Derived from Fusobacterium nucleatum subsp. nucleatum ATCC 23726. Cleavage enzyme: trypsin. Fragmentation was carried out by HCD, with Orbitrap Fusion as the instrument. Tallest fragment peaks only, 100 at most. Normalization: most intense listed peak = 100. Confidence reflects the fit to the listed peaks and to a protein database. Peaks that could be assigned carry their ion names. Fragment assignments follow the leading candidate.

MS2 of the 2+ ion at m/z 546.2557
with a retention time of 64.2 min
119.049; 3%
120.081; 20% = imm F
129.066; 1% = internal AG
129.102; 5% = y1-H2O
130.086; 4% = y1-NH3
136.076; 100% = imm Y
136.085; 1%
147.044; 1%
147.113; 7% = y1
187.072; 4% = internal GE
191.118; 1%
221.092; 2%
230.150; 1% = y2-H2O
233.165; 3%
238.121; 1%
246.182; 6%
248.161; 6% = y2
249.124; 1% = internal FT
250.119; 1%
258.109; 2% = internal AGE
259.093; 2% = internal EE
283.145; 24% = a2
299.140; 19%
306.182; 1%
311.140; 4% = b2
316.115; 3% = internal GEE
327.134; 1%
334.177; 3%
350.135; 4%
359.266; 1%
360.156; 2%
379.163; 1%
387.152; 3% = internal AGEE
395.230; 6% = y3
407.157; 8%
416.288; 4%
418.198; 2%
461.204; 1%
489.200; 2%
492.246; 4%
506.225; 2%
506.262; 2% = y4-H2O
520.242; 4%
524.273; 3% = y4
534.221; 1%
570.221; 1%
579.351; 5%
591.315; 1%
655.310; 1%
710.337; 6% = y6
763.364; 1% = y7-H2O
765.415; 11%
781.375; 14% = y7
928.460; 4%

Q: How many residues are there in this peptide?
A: Peptide length = 9 residues.

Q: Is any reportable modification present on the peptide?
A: None to report.

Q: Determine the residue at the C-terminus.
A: K, lysine.

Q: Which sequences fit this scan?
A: YFAGEEFTK
Confidence: 0.99
Other candidates: n/a
Probable second peptide in the scan: YYGEYGIVK, charge 2, m/z 546.27; its peaks: y2 246.18, b2 327.13, y3 359.27, y4 416.29, y5 579.35, y7 765.42